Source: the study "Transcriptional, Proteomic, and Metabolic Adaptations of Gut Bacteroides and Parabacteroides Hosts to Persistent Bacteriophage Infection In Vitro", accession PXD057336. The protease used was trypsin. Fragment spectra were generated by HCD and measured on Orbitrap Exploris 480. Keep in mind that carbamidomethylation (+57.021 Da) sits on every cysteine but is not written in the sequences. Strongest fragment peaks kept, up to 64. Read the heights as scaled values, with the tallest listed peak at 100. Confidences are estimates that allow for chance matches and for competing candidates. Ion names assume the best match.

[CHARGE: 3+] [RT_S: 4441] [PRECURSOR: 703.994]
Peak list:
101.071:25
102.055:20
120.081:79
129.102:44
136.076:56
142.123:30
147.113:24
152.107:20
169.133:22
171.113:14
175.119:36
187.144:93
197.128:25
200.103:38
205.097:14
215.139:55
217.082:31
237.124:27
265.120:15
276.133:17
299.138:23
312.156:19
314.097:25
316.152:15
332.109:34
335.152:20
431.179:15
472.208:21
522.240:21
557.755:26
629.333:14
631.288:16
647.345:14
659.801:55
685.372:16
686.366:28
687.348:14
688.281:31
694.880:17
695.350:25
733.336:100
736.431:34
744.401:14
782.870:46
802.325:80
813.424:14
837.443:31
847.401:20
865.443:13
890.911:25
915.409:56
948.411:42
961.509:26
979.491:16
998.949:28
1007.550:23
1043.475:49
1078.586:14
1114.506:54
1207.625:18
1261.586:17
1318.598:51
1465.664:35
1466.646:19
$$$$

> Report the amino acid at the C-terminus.
It is arginine (R).

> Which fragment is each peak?
| m/z | ion |
|---|---|
| 101.07 | immonium Q |
| 102.06 | immonium E |
| 120.08 | immonium F |
| 175.12 | y1 |
| 187.14 | a2 |
| 197.13 | b2-H2O |
| 200.10 | int(AQ) |
| 205.10 | int(FG) |
| 215.14 | b2 |
| 217.08 | int(TD) |
| 276.13 | int(GFA) |
| 312.16 | b3-H2O |
| 314.10 | int(DSE-H2O) |
| 316.15 | int(SEV) |
| 332.11 | int(DSE) |
| 335.15 | y2 |
| 431.18 | int(DSEV) |
| 472.21 | y3 |
| 522.24 | y8(2+) |
| 557.76 | y9(2+) |
| 631.29 | y10(2+) |
| 659.80 | y11(2+) |
| 688.28 | y5 |
| 733.34 | y12(2+) |
| 782.87 | y13(2+) |
| 802.33 | y6 |
| 847.40 | y14(2+) |
| 890.91 | y15(2+) |
| 915.41 | y7 |
| 948.41 | y16(2+) |
| 998.95 | y17(2+) |
| 1043.48 | y8 |
| 1114.51 | y9 |
| 1261.59 | y10 |
| 1318.60 | y11 |
| 1465.66 | y12 |

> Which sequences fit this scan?
LTDSEVFGFAQINSEHCR - 99%

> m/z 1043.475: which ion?
Ion: y8. m/z: 1043.475. Corresponds to the last 8 residues (QINSEHCR), charge 1+.

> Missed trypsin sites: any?
There are none.